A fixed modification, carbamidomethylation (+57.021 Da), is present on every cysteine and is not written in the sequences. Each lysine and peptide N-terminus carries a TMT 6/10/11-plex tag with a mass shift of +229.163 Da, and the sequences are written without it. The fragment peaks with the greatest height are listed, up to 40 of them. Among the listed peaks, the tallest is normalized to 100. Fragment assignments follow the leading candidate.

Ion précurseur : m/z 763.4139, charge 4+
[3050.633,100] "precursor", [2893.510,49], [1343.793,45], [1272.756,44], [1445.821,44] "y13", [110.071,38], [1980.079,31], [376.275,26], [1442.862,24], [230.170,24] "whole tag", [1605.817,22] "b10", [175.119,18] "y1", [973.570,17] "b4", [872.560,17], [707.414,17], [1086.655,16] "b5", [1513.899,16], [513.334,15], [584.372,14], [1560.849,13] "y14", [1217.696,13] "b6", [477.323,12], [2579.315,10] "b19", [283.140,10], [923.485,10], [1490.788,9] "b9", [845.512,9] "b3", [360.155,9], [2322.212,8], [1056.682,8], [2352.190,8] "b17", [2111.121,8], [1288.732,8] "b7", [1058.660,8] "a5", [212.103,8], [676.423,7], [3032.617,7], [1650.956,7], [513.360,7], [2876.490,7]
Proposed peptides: {"EKEQLMASDDFGRDLASVQALLR": "fairly confident, 90%"}
Mods: only the fixed ones | Elemental formula: C126[13C]8H222N34[15N]2O42S | Mass error: -0.2 ppm | Matched intensity: 42% | Protein match: Spectrin alpha chain, non-erythrocytic 1 (SPTAN1, Q13813) | Protein positions: 273-295 | Precursor neutral mass: 3049.626 Da

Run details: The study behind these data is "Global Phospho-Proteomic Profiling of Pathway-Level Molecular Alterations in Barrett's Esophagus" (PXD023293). Origin (species): Homo sapiens. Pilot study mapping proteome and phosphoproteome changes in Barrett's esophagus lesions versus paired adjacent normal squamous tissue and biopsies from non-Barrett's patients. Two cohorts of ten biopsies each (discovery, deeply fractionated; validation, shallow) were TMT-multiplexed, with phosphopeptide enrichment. Experimental condition: material: esophageal biopsy; multiplexed: Barrett's esophagus, paired adjacent normal and non-Barrett's control biopsies. Proteolytic enzyme: trypsin. Tandem mass spectra were obtained on Q Exactive HF-X. Fragment peaks have been charge-reduced to 1+ wherever their charge could be determined.